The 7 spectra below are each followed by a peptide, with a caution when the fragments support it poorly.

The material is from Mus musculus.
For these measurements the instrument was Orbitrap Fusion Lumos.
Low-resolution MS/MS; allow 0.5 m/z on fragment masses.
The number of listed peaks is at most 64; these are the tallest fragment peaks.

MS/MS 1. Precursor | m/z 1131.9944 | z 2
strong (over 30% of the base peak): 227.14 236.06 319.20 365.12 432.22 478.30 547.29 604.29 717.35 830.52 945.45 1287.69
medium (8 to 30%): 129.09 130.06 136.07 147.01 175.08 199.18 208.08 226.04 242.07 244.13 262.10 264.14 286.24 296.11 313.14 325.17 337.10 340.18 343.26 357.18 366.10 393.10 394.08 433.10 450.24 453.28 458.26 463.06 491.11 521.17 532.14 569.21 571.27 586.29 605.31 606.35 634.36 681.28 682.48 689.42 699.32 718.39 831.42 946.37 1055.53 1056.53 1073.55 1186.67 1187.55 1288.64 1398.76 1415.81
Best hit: SSS[Phospho]S[Phospho]PELQTLQDILGDLGDK, 70%; SS[Phospho]SS[Phospho]PELQTLQDILGDLGDK, 15%; S[Phospho]SSS[Phospho]PELQTLQDILGDLGDK, 5%
The peaks do not settle the modification site.
Protein's organism: Mus musculus; Measured neutral mass: 2261.974 Da
Fragment assignments for the leading candidate: y1-H2O at 129.09 | a2 or y1 at 147.01 | b2 at 175.08 | b3-H3PO4 at 244.13 | y2 at 262.10 | y3 at 319.20 | y4 at 432.22 | y4 isotope at 433.10 | b4-H2O at 491.11 | y5 at 547.29 | y6-H2O at 586.29 | y6 at 604.29 | y6 isotope at 605.31 | y7-H2O or y13-H2O^2 at 699.32 | y7 at 717.35 | y7 isotope at 718.39 | y8 at 830.52 | y8 isotope at 831.42 | y9 at 945.45 | y9 isotope at 946.37 | y10-H2O at 1055.53 | y10-NH3 at 1056.53 | y10 at 1073.55 | y11 at 1186.67 | y11 isotope at 1187.55 | y12 at 1287.69 | y12 isotope at 1288.64 | y13-NH3 at 1398.76 | y13 at 1415.81

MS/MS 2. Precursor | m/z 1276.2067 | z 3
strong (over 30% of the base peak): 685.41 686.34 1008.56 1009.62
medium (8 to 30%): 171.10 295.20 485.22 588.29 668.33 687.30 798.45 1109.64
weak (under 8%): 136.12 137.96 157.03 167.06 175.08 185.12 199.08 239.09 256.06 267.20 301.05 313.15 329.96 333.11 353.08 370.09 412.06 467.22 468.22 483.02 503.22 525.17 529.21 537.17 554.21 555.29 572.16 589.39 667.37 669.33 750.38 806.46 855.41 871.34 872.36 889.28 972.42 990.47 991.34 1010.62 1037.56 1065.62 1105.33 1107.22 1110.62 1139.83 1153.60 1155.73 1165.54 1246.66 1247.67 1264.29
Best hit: not identified
Measured neutral mass: 3825.598 Da

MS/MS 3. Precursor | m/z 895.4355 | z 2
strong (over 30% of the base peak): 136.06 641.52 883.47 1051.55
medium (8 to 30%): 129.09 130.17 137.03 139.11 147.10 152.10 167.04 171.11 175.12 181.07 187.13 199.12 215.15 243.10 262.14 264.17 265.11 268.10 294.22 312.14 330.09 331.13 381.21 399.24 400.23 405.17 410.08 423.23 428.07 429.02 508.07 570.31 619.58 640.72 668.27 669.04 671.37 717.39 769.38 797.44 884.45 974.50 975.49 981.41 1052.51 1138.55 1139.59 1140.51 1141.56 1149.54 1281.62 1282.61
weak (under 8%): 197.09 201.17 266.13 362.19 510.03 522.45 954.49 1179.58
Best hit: ELPTLSPAPDTGLS[Phospho]PSK, 98%
Protein's organism: Mus musculus; Measured neutral mass: 1788.856 Da
Fragment assignments: y1-H2O at 129.09 | y1-NH3 at 130.17 | y1 at 147.10 | a2 at 215.15 | b2 at 243.10 | a3 at 312.14 | y3 at 331.13 | b4-H2O at 423.23 | y6-H3PO4 at 570.31 | b6 at 641.52 | y6 at 668.27 | y7-H3PO4 at 671.37 | y7 at 769.38 | y9-H3PO4 at 883.47 | y10-H3PO4 at 954.49 | y9 at 981.41 | y11-H3PO4 at 1051.55 | y12-H3PO4 at 1138.55 | y12-H3PO4 isotope at 1139.59 | y11 at 1149.54 | b12 at 1179.58

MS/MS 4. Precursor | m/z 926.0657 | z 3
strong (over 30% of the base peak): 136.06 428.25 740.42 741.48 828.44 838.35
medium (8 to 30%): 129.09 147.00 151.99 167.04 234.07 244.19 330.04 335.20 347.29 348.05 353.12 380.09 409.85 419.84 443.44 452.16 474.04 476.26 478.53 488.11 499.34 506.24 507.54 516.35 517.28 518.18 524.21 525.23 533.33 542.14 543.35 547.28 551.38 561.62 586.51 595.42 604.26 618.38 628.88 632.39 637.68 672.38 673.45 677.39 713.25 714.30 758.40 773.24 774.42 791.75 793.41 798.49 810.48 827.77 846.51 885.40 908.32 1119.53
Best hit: not identified
Measured neutral mass: 2775.175 Da

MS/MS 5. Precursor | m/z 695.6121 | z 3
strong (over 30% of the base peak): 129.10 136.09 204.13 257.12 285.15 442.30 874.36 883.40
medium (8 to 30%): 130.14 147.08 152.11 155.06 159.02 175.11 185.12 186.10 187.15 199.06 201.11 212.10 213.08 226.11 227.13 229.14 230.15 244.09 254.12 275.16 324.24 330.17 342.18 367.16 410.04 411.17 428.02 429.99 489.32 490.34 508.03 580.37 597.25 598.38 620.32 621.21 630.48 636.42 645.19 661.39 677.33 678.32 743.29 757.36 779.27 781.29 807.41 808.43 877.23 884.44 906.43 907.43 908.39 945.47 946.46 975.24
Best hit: HFGS[Phospho]S[Phospho]SETFSTHMTLAGK, 40%; HFGS[Phospho]SS[Phospho]ETFSTHMTLAGK, 30%; HFGSS[Phospho]S[Phospho]ETFSTHMTLAGK, 15%
The peaks do not settle the modification site.
Protein's organism: Mus musculus; Measured neutral mass: 2083.814 Da
Fragment assignments for the leading candidate: y1-H2O at 129.10 | y1 at 147.08 | y2-H2O at 186.10 | y2 at 204.13 | a2 or y3-H2O at 257.12 | y3 at 275.16 | b2 at 285.15 | b3 at 342.18 | y5 at 489.32 | y11^2 at 597.25 | y6 at 620.32 | y6 isotope at 621.21 | y7 at 757.36 | y9 at 945.47 | y9 isotope at 946.46 | b8-H2O at 975.24

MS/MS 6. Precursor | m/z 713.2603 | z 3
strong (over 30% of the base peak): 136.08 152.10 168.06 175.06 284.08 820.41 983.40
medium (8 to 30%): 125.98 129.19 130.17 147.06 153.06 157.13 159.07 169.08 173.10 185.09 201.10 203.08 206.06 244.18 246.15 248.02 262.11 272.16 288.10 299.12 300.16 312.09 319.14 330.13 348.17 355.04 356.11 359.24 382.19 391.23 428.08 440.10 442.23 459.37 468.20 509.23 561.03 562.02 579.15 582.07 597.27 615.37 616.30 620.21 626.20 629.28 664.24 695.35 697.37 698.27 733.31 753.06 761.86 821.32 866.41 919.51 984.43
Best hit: DSDS[Phospho]MEDTGHYSINDESR, 80%; DS[Phospho]DSMEDTGHYSINDESR, 20%
The peaks do not settle the modification site.
Protein's organism: Mus musculus; Measured neutral mass: 2136.759 Da
Fragment assignments for the leading candidate: immonium Y at 136.08 | y1 at 175.06 | b2 at 203.08 | y2 at 262.11 | y3 at 391.23 | y9^2 at 561.03 | y5 at 620.21 | y12^2 at 697.37 | y6 at 733.31 | y13^2 at 761.86 | y7 at 820.41 | y7 isotope at 821.32 | y16-H3PO4^2 at 919.51 | y8 at 983.40 | y8 isotope at 984.43

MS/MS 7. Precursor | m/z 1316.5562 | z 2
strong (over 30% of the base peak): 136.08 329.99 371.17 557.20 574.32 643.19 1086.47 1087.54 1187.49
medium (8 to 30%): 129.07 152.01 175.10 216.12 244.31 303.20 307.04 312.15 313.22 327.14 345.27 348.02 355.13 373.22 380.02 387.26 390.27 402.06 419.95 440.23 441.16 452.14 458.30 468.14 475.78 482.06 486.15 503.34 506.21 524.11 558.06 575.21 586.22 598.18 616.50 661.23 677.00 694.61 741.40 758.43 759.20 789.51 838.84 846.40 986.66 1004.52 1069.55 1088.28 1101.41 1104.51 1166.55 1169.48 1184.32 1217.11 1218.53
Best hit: SKEPSSPGTDDVFTPGSSDS[Phospho]PSSQR, 55%; SKEPSSPGTDDVFTPGSS[Phospho]DSPSSQR, 25%; SKEPSSPGTDDVFTPGS[Phospho]SDSPSSQR, 10%; SKEPSSPGTDDVFT[Phospho]PGSSDSPSSQR, 10%
The peaks do not settle the modification site.
Protein's organism: Mus musculus; Measured neutral mass: 2631.098 Da
Fragment assignments for the leading candidate: y1 at 175.10 | b2 at 216.12 | y2 at 303.20 | b3-H2O at 327.14 | b3 at 345.27 | y3-NH3 at 373.22 | y3 at 390.27 | y5-NH3 at 557.20 | y5-NH3 isotope at 558.06 | y5 at 574.32 | y5 isotope at 575.21 | b6-H2O at 598.18 | b6 at 616.50 | y12^2 or y6-H3PO4 at 643.19 | y6 at 741.40 | y7-H3PO4 at 758.43 | b10 at 986.66 | y11-H3PO4 at 1086.47 | b11 at 1101.41 | y11-H2O at 1166.55 | y11 at 1184.32 | y12-H3PO4 at 1187.49